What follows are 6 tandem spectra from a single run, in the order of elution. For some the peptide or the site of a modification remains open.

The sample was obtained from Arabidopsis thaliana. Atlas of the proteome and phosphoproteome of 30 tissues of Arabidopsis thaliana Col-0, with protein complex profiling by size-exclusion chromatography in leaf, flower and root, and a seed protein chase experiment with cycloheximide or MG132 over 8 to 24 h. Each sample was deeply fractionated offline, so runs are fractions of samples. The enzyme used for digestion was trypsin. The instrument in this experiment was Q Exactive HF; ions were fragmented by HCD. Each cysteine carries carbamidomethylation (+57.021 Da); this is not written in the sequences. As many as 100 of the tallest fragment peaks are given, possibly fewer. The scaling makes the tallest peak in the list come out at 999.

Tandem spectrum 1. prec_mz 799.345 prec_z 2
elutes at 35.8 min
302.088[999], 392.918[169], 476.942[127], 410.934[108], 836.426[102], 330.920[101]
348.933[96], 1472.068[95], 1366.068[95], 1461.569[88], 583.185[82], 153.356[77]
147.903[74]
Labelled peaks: 836.426 y7
Rank 1: EQDQCTM[Oxidation]SLDLNK, probability 0.60

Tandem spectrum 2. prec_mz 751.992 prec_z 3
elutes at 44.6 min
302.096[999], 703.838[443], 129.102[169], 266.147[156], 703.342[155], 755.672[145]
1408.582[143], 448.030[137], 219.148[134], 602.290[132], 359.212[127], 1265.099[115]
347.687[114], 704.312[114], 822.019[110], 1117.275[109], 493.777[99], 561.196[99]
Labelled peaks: nothing assigned
Rank 1: no confident match

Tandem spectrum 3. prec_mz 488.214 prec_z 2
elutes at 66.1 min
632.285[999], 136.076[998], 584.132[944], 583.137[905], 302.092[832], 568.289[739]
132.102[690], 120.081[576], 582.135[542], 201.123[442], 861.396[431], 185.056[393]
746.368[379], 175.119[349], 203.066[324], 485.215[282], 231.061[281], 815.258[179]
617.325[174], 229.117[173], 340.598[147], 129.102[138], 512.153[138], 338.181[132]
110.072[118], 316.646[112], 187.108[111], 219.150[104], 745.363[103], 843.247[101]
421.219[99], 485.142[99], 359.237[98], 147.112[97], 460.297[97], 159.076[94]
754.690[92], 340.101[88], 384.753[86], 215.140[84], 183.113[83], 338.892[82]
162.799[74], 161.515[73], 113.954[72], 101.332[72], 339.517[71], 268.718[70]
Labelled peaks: 120.081 imm. F, 136.076 imm. Y, 175.119 y1, 203.066 a2, 231.061 b2, 316.646 y4++, 338.181 y2, 421.219 y3-CH4SO, 485.215 y3, 568.289 y4-CH4SO, 632.285 y4, 745.363 y5
Rank 1: DDIFM[Oxidation]YR, probability 0.80

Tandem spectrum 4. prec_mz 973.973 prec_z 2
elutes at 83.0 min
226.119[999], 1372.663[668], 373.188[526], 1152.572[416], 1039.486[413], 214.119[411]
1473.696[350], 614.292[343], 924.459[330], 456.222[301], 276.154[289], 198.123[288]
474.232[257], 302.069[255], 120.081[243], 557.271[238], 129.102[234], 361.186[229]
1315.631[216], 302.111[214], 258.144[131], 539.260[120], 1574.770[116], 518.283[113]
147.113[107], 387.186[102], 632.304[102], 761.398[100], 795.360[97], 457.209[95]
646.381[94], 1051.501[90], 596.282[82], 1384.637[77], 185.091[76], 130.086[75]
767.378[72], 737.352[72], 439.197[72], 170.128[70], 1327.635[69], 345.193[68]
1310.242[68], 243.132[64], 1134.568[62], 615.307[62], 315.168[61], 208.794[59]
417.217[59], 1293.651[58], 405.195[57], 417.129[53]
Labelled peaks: nothing assigned
Rank 1: no confident match

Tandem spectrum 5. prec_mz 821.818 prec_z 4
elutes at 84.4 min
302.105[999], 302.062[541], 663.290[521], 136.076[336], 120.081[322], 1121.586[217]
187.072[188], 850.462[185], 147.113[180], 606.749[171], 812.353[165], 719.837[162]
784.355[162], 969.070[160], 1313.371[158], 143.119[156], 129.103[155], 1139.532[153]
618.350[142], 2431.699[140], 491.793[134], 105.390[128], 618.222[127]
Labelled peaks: nothing assigned
Rank 1: no reliable match

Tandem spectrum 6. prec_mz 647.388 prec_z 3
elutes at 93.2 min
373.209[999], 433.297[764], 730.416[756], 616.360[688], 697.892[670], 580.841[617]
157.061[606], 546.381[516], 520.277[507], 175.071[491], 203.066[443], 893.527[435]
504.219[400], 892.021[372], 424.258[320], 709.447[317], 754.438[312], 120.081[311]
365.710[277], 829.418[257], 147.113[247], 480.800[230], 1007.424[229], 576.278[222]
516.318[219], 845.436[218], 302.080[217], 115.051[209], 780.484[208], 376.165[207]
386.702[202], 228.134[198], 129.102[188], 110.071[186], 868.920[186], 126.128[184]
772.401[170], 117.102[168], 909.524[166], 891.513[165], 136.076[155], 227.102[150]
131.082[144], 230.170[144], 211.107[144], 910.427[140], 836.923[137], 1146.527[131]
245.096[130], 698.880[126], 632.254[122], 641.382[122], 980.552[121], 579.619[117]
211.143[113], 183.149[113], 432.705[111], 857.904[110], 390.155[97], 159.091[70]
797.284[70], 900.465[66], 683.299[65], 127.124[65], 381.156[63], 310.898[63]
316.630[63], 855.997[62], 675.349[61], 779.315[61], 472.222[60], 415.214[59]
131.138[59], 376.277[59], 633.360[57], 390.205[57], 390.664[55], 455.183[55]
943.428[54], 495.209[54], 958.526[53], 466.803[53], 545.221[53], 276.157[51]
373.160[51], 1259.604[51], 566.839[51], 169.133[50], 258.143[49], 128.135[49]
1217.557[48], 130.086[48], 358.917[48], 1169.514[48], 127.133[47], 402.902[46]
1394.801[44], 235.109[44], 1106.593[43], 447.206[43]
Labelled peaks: nothing assigned
Rank 1: none found